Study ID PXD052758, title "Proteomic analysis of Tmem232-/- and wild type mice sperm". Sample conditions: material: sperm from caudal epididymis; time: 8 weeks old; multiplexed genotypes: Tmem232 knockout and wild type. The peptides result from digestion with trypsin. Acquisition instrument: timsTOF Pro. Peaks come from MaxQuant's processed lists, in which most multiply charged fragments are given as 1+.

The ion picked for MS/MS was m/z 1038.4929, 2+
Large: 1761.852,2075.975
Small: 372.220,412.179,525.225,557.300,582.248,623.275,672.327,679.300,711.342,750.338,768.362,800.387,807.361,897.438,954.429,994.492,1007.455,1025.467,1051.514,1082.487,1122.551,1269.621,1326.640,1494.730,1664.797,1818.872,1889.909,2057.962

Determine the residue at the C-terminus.
Lysine, symbol K.

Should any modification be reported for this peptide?
Yes. Mods: oxidation on P6.

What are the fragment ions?
2075.98 p, 1761.85 y20, 1818.87 y21, 994.49 y11, 1051.51 y12, 372.22 y4, 1889.91 y22, 1025.47 b12, 954.43 b11, 750.34 b9, 1082.49 b13, 1122.55 y13, 582.25 b7, 557.30 y6, 897.44 y10, 807.36 b10, 1494.73 y17, 1326.64 y15, 672.33 y7, 1664.80 y19, 412.18 b5, 525.23 b6, 679.30 b8, 1269.62 y14, 1007.46 b12-H2O, 800.39 y9

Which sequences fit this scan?
GEAGPP[Oxidation]GPAGFAGPPGADGQPGAK, 90%

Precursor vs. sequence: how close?
Error in ppm: +0.2 (calculated m/z 1038.4927).